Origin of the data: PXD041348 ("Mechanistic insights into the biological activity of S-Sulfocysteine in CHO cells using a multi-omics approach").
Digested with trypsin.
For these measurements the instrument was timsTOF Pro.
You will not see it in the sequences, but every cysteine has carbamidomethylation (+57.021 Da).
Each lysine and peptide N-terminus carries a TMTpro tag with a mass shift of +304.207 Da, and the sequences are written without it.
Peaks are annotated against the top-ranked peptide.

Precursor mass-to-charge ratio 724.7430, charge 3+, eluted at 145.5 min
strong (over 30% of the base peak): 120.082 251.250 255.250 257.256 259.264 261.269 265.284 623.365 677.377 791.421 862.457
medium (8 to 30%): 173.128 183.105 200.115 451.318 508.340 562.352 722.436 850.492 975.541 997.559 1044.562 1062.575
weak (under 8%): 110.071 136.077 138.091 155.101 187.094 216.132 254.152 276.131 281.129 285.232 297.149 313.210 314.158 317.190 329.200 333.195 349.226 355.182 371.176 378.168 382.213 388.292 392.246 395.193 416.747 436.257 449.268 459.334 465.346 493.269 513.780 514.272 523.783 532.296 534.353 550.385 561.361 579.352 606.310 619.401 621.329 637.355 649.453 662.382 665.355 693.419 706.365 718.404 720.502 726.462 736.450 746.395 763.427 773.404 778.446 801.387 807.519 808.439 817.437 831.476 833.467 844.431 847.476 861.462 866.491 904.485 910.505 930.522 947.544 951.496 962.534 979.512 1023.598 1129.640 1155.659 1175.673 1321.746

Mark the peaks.
120.082 -> imm F | 392.246 -> b1 | 416.747 -> y5-H2O 2+ | 449.268 -> b2 | 451.318 -> y1 | 508.340 -> y2 | 534.353 -> a3 | 562.352 -> b3 | 623.365 -> y3 | 677.377 -> b4 | 722.436 -> y4 | 763.427 -> a5 | 773.404 -> b5-H2O | 791.421 -> b5 | 833.467 -> y5-NH3 | 850.492 -> y5 | 862.457 -> b6 | 947.544 -> a7 | 975.541 -> b7 | 997.559 -> y6 | 1044.562 -> b8-H2O | 1062.575 -> b8

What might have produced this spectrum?
SGIDNAISLFQVDGK [99%]

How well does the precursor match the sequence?
The error is -0.5 ppm, given a calculated m/z of 724.7434.

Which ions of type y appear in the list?
y1, y2, y3, y4, y5 and y6.

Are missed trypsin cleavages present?
None.

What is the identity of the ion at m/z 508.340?
What appears at m/z 508.340 is y2, namely the last 2 residues (GK), charge 1+.